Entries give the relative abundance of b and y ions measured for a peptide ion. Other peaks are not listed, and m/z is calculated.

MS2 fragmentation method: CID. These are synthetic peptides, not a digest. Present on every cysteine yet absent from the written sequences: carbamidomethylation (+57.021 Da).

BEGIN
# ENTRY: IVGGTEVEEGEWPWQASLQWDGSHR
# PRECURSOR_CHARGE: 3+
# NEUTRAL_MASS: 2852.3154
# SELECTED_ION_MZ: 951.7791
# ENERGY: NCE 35
m/z	Height	Ion
327.203	1	b4
379.172	7	y6++
399.210	2	y3
456.231	6	y4
499.744	1	y8++
543.260	2	y9++
557.293	3	b6
571.258	3	y5
578.778	4	y10++
642.808	2	y11++
656.361	4	b7
735.847	2	y12++
757.338	4	y6
784.374	30	y13++
785.404	10	b8
877.413	33	y14++
885.396	6	y7
914.447	15	b9
941.935	8	y15++
970.445	32	y16++
971.468	6	b10
998.480	2	y8
1034.967	24	y17++
1085.512	4	y9
1099.488	46	y18++
1100.511	15	b11
1149.022	35	y19++
1156.549	3	y10
1213.543	16	y20++
1264.067	10	y21++
1284.608	4	y11
1286.590	6	b12
1292.578	7	y22++
1321.089	100	y23++
1340.109	2	b24++
1370.623	3	y24++
1383.643	1	b13
1567.740	2	y13
1569.722	1	b14
END

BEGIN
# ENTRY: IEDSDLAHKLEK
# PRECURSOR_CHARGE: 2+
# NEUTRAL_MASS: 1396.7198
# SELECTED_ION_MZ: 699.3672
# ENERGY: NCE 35
m/z	Height	Ion
243.134	27	b2
276.155	15	y2
358.161	21	b3
389.239	42	y3
419.761	13	y7++
445.193	5	b4
477.274	5	y8++
505.251	6	b9++
517.334	50	y4
520.790	53	y9++
560.220	47	b5
561.793	19	b10++
578.304	100	y10++
626.314	82	b11++
642.825	74	y11++
654.393	83	y5
673.304	14	b6
725.430	77	y6
744.341	14	b7
838.515	86	y7
881.400	57	b8
953.541	29	y8
1009.495	72	b9
1040.573	45	y9
1122.579	32	b10
1155.600	71	y10
1251.622	60	b11
1284.643	5	y11
END

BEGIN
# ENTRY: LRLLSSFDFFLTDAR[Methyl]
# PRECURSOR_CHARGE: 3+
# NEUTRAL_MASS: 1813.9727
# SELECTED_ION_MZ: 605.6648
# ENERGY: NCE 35
m/z	Height	Ion
189.135	9	y1
260.172	14	y2
270.192	4	b2
295.169	4	y5++
335.716	6	b6++
368.703	10	y6++
375.199	29	y3
383.277	5	b3
409.250	10	b7++
442.237	12	y7++
466.764	7	b8++
476.246	69	y4
496.361	27	b4
499.751	6	y8++
540.298	67	b9++
573.285	19	y9++
583.393	53	b5
589.330	65	y5
613.832	10	b10++
616.801	4	y10++
660.317	8	y11++
670.425	100	b6
720.898	31	b12++
736.399	25	y6
773.401	10	y13++
778.411	16	b13++
813.930	8	b14++
817.493	21	b7
851.452	2	y14++
883.467	6	y7
932.520	34	b8
998.494	1	y8
1079.588	19	b9
1226.657	3	b10
END

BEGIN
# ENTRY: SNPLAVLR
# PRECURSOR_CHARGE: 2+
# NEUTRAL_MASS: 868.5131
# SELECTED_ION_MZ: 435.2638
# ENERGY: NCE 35
m/z	Height	Ion
175.119	1	y1
202.082	28	b2
288.203	5	y2
334.726	100	y6++
387.271	7	y3
412.219	5	b4
458.309	9	y4
483.256	4	b5
571.393	3	y5
582.325	2	b6
668.445	78	y6
695.409	1	b7
END

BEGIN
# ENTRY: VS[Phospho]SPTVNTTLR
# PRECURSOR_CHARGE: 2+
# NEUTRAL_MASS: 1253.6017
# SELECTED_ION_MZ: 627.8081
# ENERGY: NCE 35
m/z	Height	Ion
267.074	6	b2
288.203	14	y2
354.106	13	b3
389.251	14	y3
402.732	2	y7++
451.159	31	b4
490.298	25	y4
494.775	37	y9++
552.207	6	b5
604.341	100	y5
651.275	8	b6
703.410	10	y6
765.318	7	b7
804.457	5	y7
866.366	3	b8
901.510	53	y8
988.542	21	y9
1080.497	4	b10
END

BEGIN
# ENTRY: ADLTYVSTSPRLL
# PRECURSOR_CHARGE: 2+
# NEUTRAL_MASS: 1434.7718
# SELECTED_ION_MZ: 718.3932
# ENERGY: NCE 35
m/z	Height	Ion
245.186	2	y2
300.155	2	b3
401.203	10	b4
498.340	100	y4
564.266	18	b5
568.819	3	y10++
585.372	62	y5
596.304	12	b11++
625.361	7	y11++
652.846	40	b12++
663.335	43	b6
686.420	35	y6
750.367	12	b7
773.452	91	y7
851.415	14	b8
872.520	54	y8
938.447	24	b9
1035.583	19	y9
1136.631	7	y10
1191.600	6	b11
1304.684	1	b12
END

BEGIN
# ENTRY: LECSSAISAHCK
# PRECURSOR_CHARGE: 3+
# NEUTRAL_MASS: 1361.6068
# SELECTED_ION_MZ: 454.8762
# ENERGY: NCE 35
m/z	Height	Ion
243.134	19	b2
301.639	5	y5++
307.143	4	y2
358.181	3	y6++
393.700	1	y7++
403.165	4	b3
437.216	5	y8++
444.202	5	y3
480.732	11	y9++
515.240	4	y4
528.743	1	b10++
560.747	100	y10++
602.271	15	y5
608.758	1	b11++
625.269	33	y11++
648.266	6	b6
715.356	3	y6
761.350	1	b7
786.393	1	y7
873.425	1	y8
END

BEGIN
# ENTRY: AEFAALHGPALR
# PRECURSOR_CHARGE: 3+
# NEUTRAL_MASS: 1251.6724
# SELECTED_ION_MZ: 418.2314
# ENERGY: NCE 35
m/z	Height	Ion
175.119	3	y1
201.087	17	b2
325.690	5	y6++
348.155	3	b3
382.232	4	y7++
399.201	3	b8++
453.269	19	y9++
490.230	2	b5
513.314	4	y5
526.804	100	y10++
591.325	5	y11++
END

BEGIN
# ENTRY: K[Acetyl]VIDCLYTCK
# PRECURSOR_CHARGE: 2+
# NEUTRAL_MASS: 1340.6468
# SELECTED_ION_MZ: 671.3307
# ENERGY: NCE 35
m/z	Height	Ion
270.181	26	b2
307.143	7	y2
383.265	15	b3
408.191	27	y3
498.292	9	b4
536.744	2	y8++
571.254	21	y4
586.278	1	y9++
658.323	4	b5
684.339	7	y5
771.407	9	b6
844.369	20	y6
934.470	17	b7
959.396	59	y7
1035.518	5	b8
1072.480	100	y8
1171.549	4	y9
1195.549	3	b9
END

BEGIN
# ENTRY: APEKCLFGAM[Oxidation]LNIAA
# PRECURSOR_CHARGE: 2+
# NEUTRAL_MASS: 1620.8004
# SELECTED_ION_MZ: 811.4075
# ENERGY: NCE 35
m/z	Height	Ion
274.176	2	y3
298.140	2	b3
388.219	2	y4
426.235	4	b4
501.303	3	y5
561.260	2	b10++
586.265	4	b5
617.802	4	b11++
648.339	10	y6
662.841	1	y12++
674.823	30	b12++
699.349	41	b6
719.376	5	y7
727.363	2	y13++
731.365	100	b13++
766.884	45	b14++
775.889	13	y14++
776.397	18	y8
846.418	40	b7
903.439	15	b8
923.466	14	y9
974.476	32	b9
1036.550	5	y10
1121.512	13	b10
1196.580	3	y11
1234.596	10	b11
1324.675	2	y12
1348.639	5	b12
1461.723	1	b13
END

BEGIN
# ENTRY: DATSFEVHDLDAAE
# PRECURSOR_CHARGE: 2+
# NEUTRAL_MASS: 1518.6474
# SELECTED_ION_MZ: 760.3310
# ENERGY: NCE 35
m/z	Height	Ion
219.098	4	y2
288.119	2	b3
290.135	4	y3
385.669	1	y7++
405.162	4	y4
522.219	2	b5
558.254	4	b10++
615.767	20	b11++
633.273	9	y6
651.262	97	b6
667.299	5	y12++
686.804	100	b13++
750.330	5	b7
770.332	6	y7
869.400	6	y8
887.389	3	b8
998.443	8	y9
1002.416	2	b9
1115.500	22	b10
1145.511	4	y10
1230.527	22	b11
1232.543	4	y11
1301.564	48	b12
1372.602	13	b13
END